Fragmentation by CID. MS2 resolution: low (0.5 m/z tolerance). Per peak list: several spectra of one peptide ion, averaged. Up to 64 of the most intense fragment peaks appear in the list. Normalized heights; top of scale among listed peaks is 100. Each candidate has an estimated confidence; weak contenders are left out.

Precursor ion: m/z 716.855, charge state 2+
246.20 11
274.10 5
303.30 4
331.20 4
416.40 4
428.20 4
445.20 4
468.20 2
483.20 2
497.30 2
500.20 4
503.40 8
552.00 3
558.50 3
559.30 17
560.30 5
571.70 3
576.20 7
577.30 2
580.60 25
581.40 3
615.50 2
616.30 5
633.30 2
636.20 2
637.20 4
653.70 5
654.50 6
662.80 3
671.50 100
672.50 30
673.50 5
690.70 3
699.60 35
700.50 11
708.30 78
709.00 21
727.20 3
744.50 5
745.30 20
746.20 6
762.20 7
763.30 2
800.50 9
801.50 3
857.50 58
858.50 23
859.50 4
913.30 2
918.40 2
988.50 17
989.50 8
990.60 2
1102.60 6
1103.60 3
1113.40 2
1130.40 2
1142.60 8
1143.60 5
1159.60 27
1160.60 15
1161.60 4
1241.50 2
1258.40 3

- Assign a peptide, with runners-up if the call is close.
  #1 C(cam)IGNMGEPASLKR [almost certain]

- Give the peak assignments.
  416.40,y3
503.40,y4
671.50,y6
800.50,y7
857.50,y8
988.50,y9
1102.60,y10
552.00,y10^2
1159.60,y11
580.60,y11^2
274.10,b2
331.20,b3
445.20,b4
576.20,b5
633.30,b6
762.20,b7
1130.40,b11
654.50,y6-NH3
1142.60,y11-NH3
428.20,b4-NH3
559.30,b5-NH3
616.30,b6-NH3
745.30,b7-NH3
913.30,b9-NH3
1113.40,b11-NH3
1241.50,b12-NH3
246.20,a2
708.30,precursor-H2O^2
560.30,b5-NH3+i
577.30,b5+i
672.50,y6+i
746.20,b7-NH3+i
763.30,b7+i
801.50,y7+i
858.50,y8+i
989.50,y9+i
1103.60,y10+i
1143.60,y11-NH3+i
1160.60,y11+i

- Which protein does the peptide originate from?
  Vitellogenin-2 (VTG2, P02845), residues 483 to 495.

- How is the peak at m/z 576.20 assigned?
  The peak at m/z 576.20 is b5: the first 5 residues (CIGNM), charge 1+.